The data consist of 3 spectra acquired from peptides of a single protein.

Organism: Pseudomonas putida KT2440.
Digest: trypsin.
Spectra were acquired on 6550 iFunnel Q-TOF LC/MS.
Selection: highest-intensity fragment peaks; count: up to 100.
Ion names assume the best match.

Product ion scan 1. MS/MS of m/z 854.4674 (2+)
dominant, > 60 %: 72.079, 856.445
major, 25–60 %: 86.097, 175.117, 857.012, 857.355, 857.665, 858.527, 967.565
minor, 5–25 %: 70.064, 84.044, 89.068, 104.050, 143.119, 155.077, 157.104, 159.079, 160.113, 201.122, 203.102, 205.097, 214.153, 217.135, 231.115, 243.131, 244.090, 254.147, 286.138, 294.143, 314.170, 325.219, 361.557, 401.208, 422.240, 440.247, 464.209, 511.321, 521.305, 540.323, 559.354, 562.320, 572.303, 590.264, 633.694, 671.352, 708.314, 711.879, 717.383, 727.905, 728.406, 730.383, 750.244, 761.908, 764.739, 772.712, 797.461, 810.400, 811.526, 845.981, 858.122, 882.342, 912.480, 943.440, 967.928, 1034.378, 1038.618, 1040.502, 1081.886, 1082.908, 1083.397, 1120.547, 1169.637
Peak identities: 70.06 (immonium P), 72.08 (immonium V), 86.10 (immonium L/I), 104.05 (immonium M), 155.08 (b2), 175.12 (y1), 254.15 (b3), 422.24 (b5-H2O), 440.25 (b5), 521.31 (b6-H2O), 559.35 (y5), 727.91 (y14^2), 728.41 (y14^2 13C), 797.46 (y7), 967.57 (y9), 1169.64 (y11)
Call: GPVVSVMAGITHATLVR
Assignment confidence: 0.90

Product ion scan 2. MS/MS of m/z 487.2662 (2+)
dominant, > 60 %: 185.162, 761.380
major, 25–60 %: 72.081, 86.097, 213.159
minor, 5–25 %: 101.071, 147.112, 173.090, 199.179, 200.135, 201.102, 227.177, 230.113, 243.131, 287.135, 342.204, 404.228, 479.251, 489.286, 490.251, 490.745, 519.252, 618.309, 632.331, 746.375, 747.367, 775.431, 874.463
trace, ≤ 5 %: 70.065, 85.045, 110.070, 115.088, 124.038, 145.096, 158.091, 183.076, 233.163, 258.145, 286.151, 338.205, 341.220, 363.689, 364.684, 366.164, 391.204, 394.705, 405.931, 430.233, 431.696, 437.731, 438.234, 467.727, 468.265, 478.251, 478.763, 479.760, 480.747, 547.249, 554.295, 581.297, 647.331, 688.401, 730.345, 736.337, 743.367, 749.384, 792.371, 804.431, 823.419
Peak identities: 72.08 (immonium V), 86.10 (immonium L/I), 101.07 (immonium Q), 158.09 (y1-NH3), 185.16 (a2), 213.16 (b2), 230.11 (internal TQ), 286.15 (y2-NH3), 342.20 (b3), 404.23 (y3), 437.73 (y7^2), 478.76 (parent-NH3^2), 519.25 (y4), 632.33 (y5), 743.37 (y6-H2O), 761.38 (y6), 874.46 (y7)
Call: VIEIDTQR
Assignment confidence: 0.99

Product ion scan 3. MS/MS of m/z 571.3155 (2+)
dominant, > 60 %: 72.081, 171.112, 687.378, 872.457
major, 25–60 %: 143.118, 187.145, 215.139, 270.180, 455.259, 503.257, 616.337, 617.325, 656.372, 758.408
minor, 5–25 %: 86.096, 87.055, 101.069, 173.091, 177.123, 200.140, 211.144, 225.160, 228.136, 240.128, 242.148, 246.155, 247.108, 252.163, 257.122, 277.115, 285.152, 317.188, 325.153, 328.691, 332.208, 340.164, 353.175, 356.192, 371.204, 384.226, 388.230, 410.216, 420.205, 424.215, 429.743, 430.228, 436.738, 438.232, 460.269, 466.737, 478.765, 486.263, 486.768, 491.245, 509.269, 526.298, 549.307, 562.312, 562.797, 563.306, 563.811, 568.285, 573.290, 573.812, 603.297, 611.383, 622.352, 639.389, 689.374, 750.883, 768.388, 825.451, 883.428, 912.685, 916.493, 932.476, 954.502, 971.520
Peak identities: 72.08 (immonium V), 86.10 (immonium L/I), 87.06 (immonium N), 143.12 (a2), 171.11 (b2), 246.16 (y2), 257.12 (internal NAA), 270.18 (b3), 317.19 (y3), 356.19 (internal VNAA), 371.20 (y4-NH3), 384.23 (b4), 388.23 (y4), 436.74 (y9^2), 438.23 (b5-NH3), 455.26 (b5), 486.26 (y10^2), 486.77 (y10^2 13C), 503.26 (y5), 509.27 (b6-NH3), 526.30 (b6), 562.31 (parent-H2O^2), 562.80 (parent-NH3^2), 611.38 (a7), 616.34 (y6), 622.35 (b7-NH3), 639.39 (b7), 687.38 (y7), 758.41 (y8), 825.45 (b9), 872.46 (y9), 954.50 (y10-NH3), 971.52 (y10)
Call: GLVNAALDAAAR
Assignment confidence: 0.99

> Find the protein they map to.
Pyrroline-5-carboxylate reductase (proC, Q88GE6).

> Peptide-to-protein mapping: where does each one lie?
VIEIDTQR (32-39), GPVVSVMAGITHATLVR (87-103), GLVNAALDAAAR (246-257).

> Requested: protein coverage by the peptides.
Coverage = 37/264 residues = 14%.